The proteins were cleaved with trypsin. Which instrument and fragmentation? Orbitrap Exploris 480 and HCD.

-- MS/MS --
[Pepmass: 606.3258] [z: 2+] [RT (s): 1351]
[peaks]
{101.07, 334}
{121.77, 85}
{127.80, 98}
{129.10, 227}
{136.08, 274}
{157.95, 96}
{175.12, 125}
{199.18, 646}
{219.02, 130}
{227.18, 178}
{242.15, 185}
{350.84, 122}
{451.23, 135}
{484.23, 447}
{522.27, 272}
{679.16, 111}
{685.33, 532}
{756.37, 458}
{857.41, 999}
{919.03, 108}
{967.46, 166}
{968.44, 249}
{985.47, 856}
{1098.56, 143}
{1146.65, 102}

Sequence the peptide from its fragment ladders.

At charge 2+, a precursor m/z of 606.3258 gives a neutral mass of 1210.637 Da.

y series, C-terminal residue first, counted from water plus a proton (19.018):
y1 175.12: +156.10 = R
y3 451.23: +276.11 = possibly E + F (order not shown)
y4 522.27: +71.04 = A
y5 685.33: +163.06 = Y
y6 756.37: +71.04 = A
y7 857.41: +101.04 = T
y8 985.47: +128.06 = Q
y9 1098.56: +113.09 = L/I
From the final y ion to the full peptide (MH+): 113.08 = L/I

What the steps support is LLQTAYA{276.11}R; they leave the rest open. Leu and Ile weigh the same, so both are written L.

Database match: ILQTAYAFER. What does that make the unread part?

FE accounts for the 276.11 gap (calc. 276.111).
The whole peptide comes to 1210.635 Da, against 1210.637 measured.

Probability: 99%
Peaks accounted for:
m/z 101.07: imm(Q)
m/z 136.08: imm(Y)
m/z 175.12: y1
m/z 199.18: a2
m/z 227.18: b2
m/z 242.15: int. LQ
m/z 451.23: y3
m/z 484.23: y8-H2O^2
m/z 522.27: y4
m/z 685.33: y5
m/z 756.37: y6
m/z 857.41: y7
m/z 967.46: y8-H2O
m/z 968.44: y8-NH3
m/z 985.47: y8
m/z 1098.56: y9